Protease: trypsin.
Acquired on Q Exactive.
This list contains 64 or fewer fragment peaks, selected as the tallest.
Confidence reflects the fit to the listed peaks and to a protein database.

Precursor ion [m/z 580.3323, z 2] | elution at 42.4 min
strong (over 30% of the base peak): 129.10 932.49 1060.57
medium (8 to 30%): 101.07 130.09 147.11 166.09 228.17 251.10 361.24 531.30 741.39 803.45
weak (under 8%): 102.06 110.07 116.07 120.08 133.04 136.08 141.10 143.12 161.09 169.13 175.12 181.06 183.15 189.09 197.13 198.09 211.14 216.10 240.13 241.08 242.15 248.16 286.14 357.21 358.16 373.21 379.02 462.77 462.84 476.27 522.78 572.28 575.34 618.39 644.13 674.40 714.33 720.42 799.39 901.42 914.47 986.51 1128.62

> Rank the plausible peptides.
VKEEVVDLTK (confidence 0.99)

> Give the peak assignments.
102.06  imm(E)
129.10  y1-H2O
130.09  y1-NH3
147.11  y1
211.14  b2-NH3
228.17  b2
248.16  y2
357.21  b3
358.16  int EEV
361.24  y3
476.27  y4
575.34  y5
674.40  y6
803.45  y7
914.47  y8-H2O
932.49  y8
1060.57  y9